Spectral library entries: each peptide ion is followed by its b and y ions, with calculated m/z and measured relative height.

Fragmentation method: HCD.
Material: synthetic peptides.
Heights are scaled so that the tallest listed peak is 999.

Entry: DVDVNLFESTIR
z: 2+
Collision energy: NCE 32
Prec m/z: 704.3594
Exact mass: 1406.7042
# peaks
175.119/110 y(1)
215.103/480 b(2)
288.203/40 y(2)
330.130/739 b(3)
389.251/40 y(3)
429.198/90 b(4)
476.283/200 y(4)
543.241/40 b(5)
605.325/280 y(5)
656.325/80 b(6)
752.394/779 y(6)
865.478/380 y(7)
979.521/999 y(8)
1078.589/210 y(9)
1193.616/450 y(10)
$$$$

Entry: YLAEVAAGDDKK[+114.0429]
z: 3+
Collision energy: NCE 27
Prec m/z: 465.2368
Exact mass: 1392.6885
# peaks
261.156/180 y(1)
277.155/460 b(2)
310.156/110 y(4)++
338.667/70 y(5)++
348.192/150 b(3)
374.185/120 y(6)++
389.251/170 y(2)
409.704/60 y(7)++
459.238/150 y(8)++
477.234/200 b(4)
504.278/190 y(3)
559.278/70 y(10)++
576.303/270 b(5)
619.305/539 y(4)
647.340/300 b(6)
676.326/999 y(5)
747.363/929 y(6)
818.400/679 y(7)
917.469/170 y(8)
$$$$

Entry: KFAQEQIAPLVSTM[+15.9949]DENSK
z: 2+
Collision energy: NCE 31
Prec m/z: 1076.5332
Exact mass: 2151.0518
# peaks
234.145/60 y(2)
347.208/50 b(3)
348.188/200 y(3)
475.266/50 b(4)
477.230/190 y(4)
592.257/140 y(5)
604.309/190 b(5)
732.367/240 b(6)
739.293/50 y(6)
840.340/130 y(7)
845.452/679 b(7)
916.489/889 b(8)
927.372/480 y(8)
1026.441/140 y(9)
1126.625/60 b(10)
1225.694/380 b(11)
1236.578/999 y(11)
1307.615/549 y(12)
1420.699/130 y(13)
$$$$

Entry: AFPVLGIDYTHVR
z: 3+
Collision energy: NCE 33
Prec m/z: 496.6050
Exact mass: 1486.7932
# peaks
175.119/270 y(1)
206.127/100 y(3)++
219.113/260 b(2)
256.651/80 y(4)++
274.187/160 y(2)
316.166/40 b(3)
338.182/170 y(5)++
395.696/230 y(6)++
411.246/410 y(3)
452.238/220 y(7)++
480.749/589 y(8)++
512.294/480 y(4)
537.291/939 y(9)++
586.825/140 y(10)++
635.351/170 y(11)++
657.348/20 b(12)++
675.357/599 y(5)
790.384/999 y(6)
903.468/160 y(7)
960.490/809 y(8)
1073.574/579 y(9)
1172.642/70 y(10)
$$$$

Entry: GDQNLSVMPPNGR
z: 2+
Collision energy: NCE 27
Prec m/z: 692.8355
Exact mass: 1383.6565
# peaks
415.157/70 b(4)
443.236/50 y(4)
528.241/170 b(5)
540.289/999 y(5)
606.811/30 y(11)++
671.329/470 y(6)
714.342/30 b(7)
770.398/210 y(7)
845.382/60 b(8)
857.430/649 y(8)
970.514/90 y(9)
1084.557/50 y(10)
$$$$

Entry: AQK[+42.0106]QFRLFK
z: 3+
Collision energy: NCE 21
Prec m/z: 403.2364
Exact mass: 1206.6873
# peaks
147.113/30 y(1)
200.103/110 b(2)
294.181/10 y(2)
355.721/30 y(5)++
370.208/20 b(3)
401.222/20 b(6)++
419.750/70 y(6)++
457.764/20 b(7)++
504.803/999 y(7)++
568.832/210 y(8)++
710.435/10 y(5)
$$$$

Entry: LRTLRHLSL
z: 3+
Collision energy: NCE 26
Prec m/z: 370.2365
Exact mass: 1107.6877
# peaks
110.071/90 Imm-H
132.102/300 y(1)
219.134/260 y(2)
270.192/10 b(2)
320.716/180 b(5)++
389.246/999 b(6)++
445.788/490 b(7)++
489.304/669 b(8)++
498.309/180 y(8)++
640.425/70 b(5)
$$$$

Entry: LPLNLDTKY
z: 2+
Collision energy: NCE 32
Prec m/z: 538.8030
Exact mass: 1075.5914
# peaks
182.081/200 y(1)
211.144/430 b(2)
310.176/160 y(2)
324.228/60 b(3)
411.224/340 y(3)
438.271/190 b(4)
482.261/999 y(8)++
526.251/140 y(4)
551.355/50 b(5)
639.335/120 y(5)
666.382/220 b(6)
753.378/519 y(6)
767.430/70 b(7)
866.462/440 y(7)
895.525/40 b(8)
963.515/360 y(8)
$$$$

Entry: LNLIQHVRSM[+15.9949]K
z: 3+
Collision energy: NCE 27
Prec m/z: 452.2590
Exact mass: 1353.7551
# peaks
147.113/20 y(1)
228.134/500 b(2)
318.679/10 y(5)++
341.218/120 b(3)
381.180/20 y(3)
387.208/110 y(6)++
451.237/310 y(7)++
507.779/519 y(8)++
537.281/60 y(4)
564.321/999 y(9)++
582.361/20 b(5)
604.832/40 b(10)++
621.343/889 y(10)++
636.350/70 y(5)
773.409/130 y(6)
901.467/100 y(7)
1014.551/20 y(8)
$$$$

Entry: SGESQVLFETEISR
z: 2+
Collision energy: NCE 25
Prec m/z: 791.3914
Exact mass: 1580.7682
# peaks
145.061/40 b(2)
175.119/30 y(1)
262.151/90 y(2)
274.103/120 b(3)
361.135/70 b(4)
375.235/60 y(3)
489.194/160 b(5)
504.278/80 y(4)
588.262/260 b(6)
605.325/180 y(5)
611.327/20 y(10)++
654.843/30 y(11)++
701.346/170 b(7)
719.365/10 y(12)++
734.368/330 y(6)
848.415/60 b(8)
881.436/759 y(7)
977.457/50 b(9)
994.520/999 y(8)
1078.505/20 b(10)
1093.589/440 y(9)
1207.548/20 b(11)
1221.647/100 y(10)
1308.679/100 y(11)
1320.632/10 b(12)
$$$$

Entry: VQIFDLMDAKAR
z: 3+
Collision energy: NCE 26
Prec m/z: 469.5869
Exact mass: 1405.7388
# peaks
175.119/30 y(1)
223.148/70 y(4)++
228.134/609 b(2)
246.156/60 y(2)
280.661/30 y(5)++
341.218/50 b(3)
346.181/60 y(6)++
374.251/60 y(3)
402.723/210 y(7)++
445.288/140 y(4)
460.237/280 y(8)++
533.771/759 y(9)++
560.315/330 y(5)
581.302/20 b(10)++
590.313/999 y(10)++
603.314/20 b(5)
654.342/140 y(11)++
691.356/390 y(6)
716.398/20 b(6)
804.440/190 y(7)
919.467/460 y(8)
1066.535/160 y(9)
$$$$

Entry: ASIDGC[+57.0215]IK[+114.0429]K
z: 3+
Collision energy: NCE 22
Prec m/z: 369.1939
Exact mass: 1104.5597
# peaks
147.113/140 y(1)
159.076/450 b(2)
331.686/130 y(4)++
360.197/120 y(5)++
387.187/40 b(4)
389.251/290 y(2)
417.711/480 y(6)++
474.253/539 y(7)++
502.335/290 y(3)
517.769/290 y(8)++
604.240/20 b(6)
662.365/190 y(4)
719.387/539 y(5)
834.414/999 y(6)
$$$$